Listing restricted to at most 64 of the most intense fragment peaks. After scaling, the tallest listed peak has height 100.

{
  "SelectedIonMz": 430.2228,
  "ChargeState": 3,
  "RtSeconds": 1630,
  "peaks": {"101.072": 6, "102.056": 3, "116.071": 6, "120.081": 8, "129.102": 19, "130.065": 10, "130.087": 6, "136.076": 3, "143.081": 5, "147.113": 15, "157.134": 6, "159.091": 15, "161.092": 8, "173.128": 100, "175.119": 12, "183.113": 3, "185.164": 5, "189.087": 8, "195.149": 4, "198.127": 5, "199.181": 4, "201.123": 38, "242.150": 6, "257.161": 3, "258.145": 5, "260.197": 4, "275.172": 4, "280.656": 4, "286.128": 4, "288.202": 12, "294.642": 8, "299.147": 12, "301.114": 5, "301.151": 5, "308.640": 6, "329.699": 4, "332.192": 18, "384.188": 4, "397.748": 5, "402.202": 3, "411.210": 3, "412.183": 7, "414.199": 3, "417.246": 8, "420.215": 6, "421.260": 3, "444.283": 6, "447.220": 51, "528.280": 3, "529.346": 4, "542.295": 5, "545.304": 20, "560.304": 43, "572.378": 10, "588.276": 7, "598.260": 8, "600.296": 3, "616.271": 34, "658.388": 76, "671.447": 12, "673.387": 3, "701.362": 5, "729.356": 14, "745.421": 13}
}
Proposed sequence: KGDEWILN(deam)GQK
Confidence in the match: 99%
Modifications: deamidation on N8; Formula: C57H89N15O19; Calculated mass: 1287.6459 Da; Cleavages seen: 7 of 10; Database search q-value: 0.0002; Protein's organism: Psylliodes chrysocephalus; Neutral mass: 1287.647 Da; Order not fixed by the main ion series: K1-D3, E4-W5
Ion assignments: {"101.07": "imm. Q", "102.06": "imm. E", "129.10": "y1-H2O", "130.09": "y1-NH3", "147.11": "y1", "159.09": "imm. W", "257.16": "y2-H2O", "258.15": "y2-NH3", "275.17": "y2", "280.66": "y5++", "301.11": "internal N(deam)GQ", "301.15": "b3", "308.64": "b5++", "332.19": "y3", "412.18": "b4-H2O", "414.20": "internal LN(deam)GQ", "447.22": "y4", "528.28": "internal WILN(deam)", "542.30": "internal EWIL", "560.30": "y5", "588.28": "a5", "598.26": "b5-H2O", "616.27": "b5", "673.39": "y6", "701.36": "a6", "729.36": "b6"}

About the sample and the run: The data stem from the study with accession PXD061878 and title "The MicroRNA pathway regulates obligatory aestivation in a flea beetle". Species of origin: Psylliodes chrysocephalus. Sample details: material: whole body, adult females (pool of 4). enzyme=trypsin. How were the spectra acquired? On Q Exactive, using HCD.